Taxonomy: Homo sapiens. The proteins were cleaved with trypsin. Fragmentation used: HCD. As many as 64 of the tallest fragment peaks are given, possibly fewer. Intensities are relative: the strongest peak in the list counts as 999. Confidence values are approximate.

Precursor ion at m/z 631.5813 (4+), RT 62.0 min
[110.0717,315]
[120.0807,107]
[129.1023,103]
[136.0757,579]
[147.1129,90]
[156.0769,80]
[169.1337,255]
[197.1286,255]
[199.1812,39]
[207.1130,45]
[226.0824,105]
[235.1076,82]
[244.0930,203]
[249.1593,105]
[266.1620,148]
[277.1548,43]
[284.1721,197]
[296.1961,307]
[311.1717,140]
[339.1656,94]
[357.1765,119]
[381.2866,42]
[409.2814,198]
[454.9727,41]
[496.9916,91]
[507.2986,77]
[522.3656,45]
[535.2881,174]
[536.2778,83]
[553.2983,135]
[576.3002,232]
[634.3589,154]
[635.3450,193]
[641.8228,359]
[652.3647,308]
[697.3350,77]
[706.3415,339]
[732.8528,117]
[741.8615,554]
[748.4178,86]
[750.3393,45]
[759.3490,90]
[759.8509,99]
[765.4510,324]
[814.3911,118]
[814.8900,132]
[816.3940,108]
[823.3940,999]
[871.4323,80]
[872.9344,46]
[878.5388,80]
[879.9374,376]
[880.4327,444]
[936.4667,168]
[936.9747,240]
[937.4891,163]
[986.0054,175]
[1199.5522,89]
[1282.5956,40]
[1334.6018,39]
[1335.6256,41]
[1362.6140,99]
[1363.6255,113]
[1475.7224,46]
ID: ENLPVVILYAEMGTRTFSAFHK
Certainty: 99%
Modified residues: none
Calculated mass: 2522.2992 Da
Cleavages seen: 12 of 21
From protein: UDP-glucose:glycoprotein glucosyltransferase 2 (UGGT2, Q9NYU1)
Protein positions: 179-200
Measured neutral mass: 2522.296 Da
Order taken from the database: E1-N2, P4-V5, G13-F20
Annotation: 147.1129 y_1, 284.1721 y_2, 576.3002 y_10++, 641.8228 y_11++, 706.3415 y_12++, 741.8615 y_13++, 823.3940 y_14++, 879.9374 y_15++, 986.0054 y_17++, 244.0930 b_2, 357.1765 b_3, 553.2983 b_5, 652.3647 b_6, 765.4510 b_7, 878.5388 b_8, 129.1023 y_1-H2O, 266.1620 y_2-H2O, 697.3350 y_12-H2O++, 732.8528 y_13-H2O++, 814.3911 y_14-H2O++, 226.0824 b_2-H2O, 339.1656 b_3-H2O, 535.2881 b_5-H2O, 634.3589 b_6-H2O, 635.3450 b_6-NH3, 748.4178 b_7-NH3, 169.1337 int PV-CO, 197.1286 int PV, 207.1130 int YA-CO, 235.1076 int YA, 249.1593 int LY-CO, 277.1548 int LY, 296.1961 int PVV, 409.2814 int LPVV, 522.3656 int PVVIL, 110.0717 imm. H, 120.0807 imm. F, 136.0757 imm. Y, 814.8900 y_14-H2O++ isotope, 880.4327 y_15++ isotope